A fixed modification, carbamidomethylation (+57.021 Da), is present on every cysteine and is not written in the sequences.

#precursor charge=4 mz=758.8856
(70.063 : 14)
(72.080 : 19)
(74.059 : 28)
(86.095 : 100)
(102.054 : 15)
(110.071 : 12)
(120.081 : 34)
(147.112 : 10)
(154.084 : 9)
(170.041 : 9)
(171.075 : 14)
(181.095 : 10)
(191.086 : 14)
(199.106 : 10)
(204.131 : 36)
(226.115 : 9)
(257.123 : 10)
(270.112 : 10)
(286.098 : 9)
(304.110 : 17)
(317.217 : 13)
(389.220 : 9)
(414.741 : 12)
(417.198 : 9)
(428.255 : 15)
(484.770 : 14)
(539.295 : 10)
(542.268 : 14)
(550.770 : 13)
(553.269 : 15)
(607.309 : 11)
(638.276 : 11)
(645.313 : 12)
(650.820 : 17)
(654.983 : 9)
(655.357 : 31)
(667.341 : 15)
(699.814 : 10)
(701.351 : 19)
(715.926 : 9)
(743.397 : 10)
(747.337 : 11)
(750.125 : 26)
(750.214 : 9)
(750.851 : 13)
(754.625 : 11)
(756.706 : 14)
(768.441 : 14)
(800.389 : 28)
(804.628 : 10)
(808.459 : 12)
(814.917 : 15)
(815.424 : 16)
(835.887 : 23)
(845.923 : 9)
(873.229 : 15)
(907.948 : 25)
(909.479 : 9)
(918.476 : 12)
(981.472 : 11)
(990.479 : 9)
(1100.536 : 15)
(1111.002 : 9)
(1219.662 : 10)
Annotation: 1100.54 [y9], 550.77 [y9^2+], 607.31 [y10^2+], 650.82 [y11^2+], 701.35 [y12^2+], 814.92 [y14^2+], 907.95 [y16^2+], 981.47 [y17^2+], 542.27 [b5], 655.36 [b6], 768.44 [b7], 754.63 [prec-NH3^4+], 417.20 [ISTD internal], 70.06 [immonium P], 72.08 [immonium V], 74.06 [immonium T], 86.10 [immonium L/I], 102.05 [immonium E], 110.07 [immonium H], 120.08 [immonium F], 815.42 [y14^2+ M+1]
Top hit: FHSIGIISTDFGEINTSLPVNEDQKDR
Confidence: good
Molecular formula: C132H206N36O46 | Calculated mass: 3031.4887 Da | Precursor mass error: +8.1 ppm | Backbone bonds with an ion: 10 of 26 | Source protein: Rho GDP-dissociation inhibitor 1 (L484_005939, W9QSX4) | Position in protein: 103-129 | Measured neutral mass: 3031.513 Da | Stretches of unproven order: F1-G5, S8-D10, G12-E13, I14-N15, P19-R27

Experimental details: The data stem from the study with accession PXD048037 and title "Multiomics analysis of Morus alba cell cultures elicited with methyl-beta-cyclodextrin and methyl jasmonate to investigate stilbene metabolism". Origin (species): Morus alba. Sample conditions: material: suspension culture cells; extract: total protein, phenol extraction, tryptic digest. The digesting enzyme was trypsin. Measured on 6550 iFunnel Q-TOF LC/MS (CID).